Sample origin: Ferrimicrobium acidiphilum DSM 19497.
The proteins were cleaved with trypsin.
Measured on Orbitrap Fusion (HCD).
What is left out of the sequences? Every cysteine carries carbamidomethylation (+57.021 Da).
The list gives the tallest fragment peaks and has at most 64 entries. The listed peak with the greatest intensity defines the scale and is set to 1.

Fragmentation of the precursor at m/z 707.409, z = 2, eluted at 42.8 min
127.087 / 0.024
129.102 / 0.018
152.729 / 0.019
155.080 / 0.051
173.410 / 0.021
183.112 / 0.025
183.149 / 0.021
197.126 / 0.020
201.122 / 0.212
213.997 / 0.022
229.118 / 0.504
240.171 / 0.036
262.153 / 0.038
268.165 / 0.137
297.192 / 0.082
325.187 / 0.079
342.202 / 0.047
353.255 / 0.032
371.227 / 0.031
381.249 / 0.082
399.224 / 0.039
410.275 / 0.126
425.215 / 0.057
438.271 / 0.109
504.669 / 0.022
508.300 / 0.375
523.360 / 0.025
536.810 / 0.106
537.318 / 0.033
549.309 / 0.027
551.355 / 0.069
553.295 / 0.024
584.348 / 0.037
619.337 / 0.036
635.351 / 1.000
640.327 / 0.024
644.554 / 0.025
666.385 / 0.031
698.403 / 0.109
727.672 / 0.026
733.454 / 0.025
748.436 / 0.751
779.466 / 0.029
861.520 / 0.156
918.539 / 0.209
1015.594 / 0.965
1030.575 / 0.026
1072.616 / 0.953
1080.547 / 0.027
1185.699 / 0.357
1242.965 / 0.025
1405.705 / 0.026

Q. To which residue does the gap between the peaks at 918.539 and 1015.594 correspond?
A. The two peaks differ by 97.055; this matches proline (P), residue mass 97.053.

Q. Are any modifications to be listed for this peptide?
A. No reportable modification.

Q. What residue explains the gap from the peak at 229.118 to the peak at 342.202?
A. The residue mass of leucine or isoleucine (L/I) is 113.084, which matches the gap of 113.084.

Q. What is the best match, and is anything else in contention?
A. VELGPGILPIYSR
Certainty: 99%

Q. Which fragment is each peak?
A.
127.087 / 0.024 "int(GP-CO)"
129.102 / 0.018 "unassigned"
152.729 / 0.019 "unassigned"
155.080 / 0.051 "int(GP)"
173.410 / 0.021 "unassigned"
183.112 / 0.025 "unassigned"
183.149 / 0.021 "unassigned"
197.126 / 0.020 "unassigned"
201.122 / 0.212 "a2+"
213.997 / 0.022 "unassigned"
229.118 / 0.504 "b2+"
240.171 / 0.036 "unassigned"
262.153 / 0.038 "y2+"
268.165 / 0.137 "int(LGP)"
297.192 / 0.082 "unassigned"
325.187 / 0.079 "int(LGPG)"
342.202 / 0.047 "b3+"
353.255 / 0.032 "unassigned"
371.227 / 0.031 "a4+"
381.249 / 0.082 "int(PGIL)"
399.224 / 0.039 "b4+"
410.275 / 0.126 "unassigned"
425.215 / 0.057 "y3+"
438.271 / 0.109 "unassigned"
504.669 / 0.022 "unassigned"
508.300 / 0.375 "y9++"
523.360 / 0.025 "unassigned"
536.810 / 0.106 "y10++"
537.318 / 0.033 "unassigned"
549.309 / 0.027 "unassigned"
551.355 / 0.069 "unassigned"
553.295 / 0.024 "b6+"
584.348 / 0.037 "y11-H2O++"
619.337 / 0.036 "unassigned"
635.351 / 1.000 "y5+"
640.327 / 0.024 "unassigned"
644.554 / 0.025 "unassigned"
666.385 / 0.031 "b7+"
698.403 / 0.109 "p-H2O++"
727.672 / 0.026 "unassigned"
733.454 / 0.025 "unassigned"
748.436 / 0.751 "y6+"
779.466 / 0.029 "b8+"
861.520 / 0.156 "y7+"
918.539 / 0.209 "y8+"
1015.594 / 0.965 "y9+"
1030.575 / 0.026 "unassigned"
1072.616 / 0.953 "y10+"
1080.547 / 0.027 "unassigned"
1185.699 / 0.357 "y11+"
1242.965 / 0.025 "unassigned"
1405.705 / 0.026 "unassigned"